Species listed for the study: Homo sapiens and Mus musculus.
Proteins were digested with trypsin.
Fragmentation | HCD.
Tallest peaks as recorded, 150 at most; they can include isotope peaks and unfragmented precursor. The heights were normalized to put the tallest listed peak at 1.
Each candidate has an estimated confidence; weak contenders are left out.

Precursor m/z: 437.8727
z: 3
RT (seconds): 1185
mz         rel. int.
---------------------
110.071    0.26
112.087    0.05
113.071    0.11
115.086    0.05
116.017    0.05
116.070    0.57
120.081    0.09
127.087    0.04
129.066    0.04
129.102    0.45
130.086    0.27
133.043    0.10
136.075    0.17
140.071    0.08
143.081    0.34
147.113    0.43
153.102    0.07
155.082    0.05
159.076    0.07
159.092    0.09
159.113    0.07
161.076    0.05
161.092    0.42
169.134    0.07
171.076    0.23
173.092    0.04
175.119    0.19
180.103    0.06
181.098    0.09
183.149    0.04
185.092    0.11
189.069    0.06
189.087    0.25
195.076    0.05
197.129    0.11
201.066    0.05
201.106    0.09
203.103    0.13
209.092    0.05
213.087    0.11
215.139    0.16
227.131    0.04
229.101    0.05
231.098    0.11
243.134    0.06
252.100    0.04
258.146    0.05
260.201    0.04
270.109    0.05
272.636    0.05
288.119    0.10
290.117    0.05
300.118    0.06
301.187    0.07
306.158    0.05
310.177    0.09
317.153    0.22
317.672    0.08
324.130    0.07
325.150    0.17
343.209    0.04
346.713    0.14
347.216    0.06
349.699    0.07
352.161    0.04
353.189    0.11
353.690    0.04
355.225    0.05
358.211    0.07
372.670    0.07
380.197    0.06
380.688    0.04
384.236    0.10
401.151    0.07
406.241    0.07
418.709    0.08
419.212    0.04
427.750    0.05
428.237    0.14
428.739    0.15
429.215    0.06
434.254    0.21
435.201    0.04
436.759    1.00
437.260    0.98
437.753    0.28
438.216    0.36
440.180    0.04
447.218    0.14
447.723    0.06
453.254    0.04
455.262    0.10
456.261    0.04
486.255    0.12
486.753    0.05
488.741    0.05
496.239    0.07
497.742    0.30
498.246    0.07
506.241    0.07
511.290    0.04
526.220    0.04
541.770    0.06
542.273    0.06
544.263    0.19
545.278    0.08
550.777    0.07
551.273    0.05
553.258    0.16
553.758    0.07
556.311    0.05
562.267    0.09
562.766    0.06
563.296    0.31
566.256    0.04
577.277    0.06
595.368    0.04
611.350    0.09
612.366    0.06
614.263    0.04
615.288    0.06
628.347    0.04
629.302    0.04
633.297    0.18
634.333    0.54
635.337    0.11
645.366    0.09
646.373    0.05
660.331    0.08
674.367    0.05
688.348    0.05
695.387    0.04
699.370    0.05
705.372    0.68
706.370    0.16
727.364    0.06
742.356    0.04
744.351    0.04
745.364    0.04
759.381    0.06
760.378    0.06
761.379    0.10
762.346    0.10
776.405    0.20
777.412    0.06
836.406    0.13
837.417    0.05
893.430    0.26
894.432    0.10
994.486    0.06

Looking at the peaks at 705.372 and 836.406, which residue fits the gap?
The gap amounts to 131.034; the matching residue is methionine (M) at residue mass 131.040.

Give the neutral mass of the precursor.
1310.596 Da, i.e. (m/z − 1.00728) × 3.

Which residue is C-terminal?
It is lysine (K).

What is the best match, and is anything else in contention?
1. STETGMAAEMRK - 99%

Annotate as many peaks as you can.
immonium R-NH3 (112.087); y1-H2O (129.102); y1-NH3 (130.086); y1 (147.113); a2 (161.092); b2-H2O (171.076); b2 (189.087); internal ETG-H2O (270.109); internal ETG (288.119); internal TGM (290.117); b3-H2O (300.118); y5++ (317.672); y6++ (353.189); y6++ M+1 (353.690); y7++ (418.709); y7++ M+1 (419.212); y3 (434.254); y8++ (447.218); y8++ M+1 (447.723); y9-H2O++ (488.741); y9++ (497.742); y9++ M+1 (498.246); y4-H2O (545.278); y10-H2O++ (553.258); y10-H2O++ M+1 (553.758); y10++ (562.267); y10++ M+1 (562.766); y4 (563.296); y5 (634.333); y5 M+1 (635.337); y6-NH3 (688.348); y6 (705.372); y6 M+1 (706.370); y7 (836.406); y7 M+1 (837.417); y8 (893.430); y8 M+1 (894.432); y9 (994.486)

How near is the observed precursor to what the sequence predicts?
A theoretical m/z of 437.8726 puts the error at +0.3 ppm.

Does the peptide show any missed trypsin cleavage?
n = 1; after R11.

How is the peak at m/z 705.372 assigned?
The signal at m/z 705.372 corresponds to y6, namely the last 6 residues (AAEMRK), charge 1+.

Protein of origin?
Regulating synaptic membrane exocytosis protein 1 (RIMS1, Q86UR5, Homo sapiens), residues 1469 to 1480 (other genes whose proteins hold it: 1).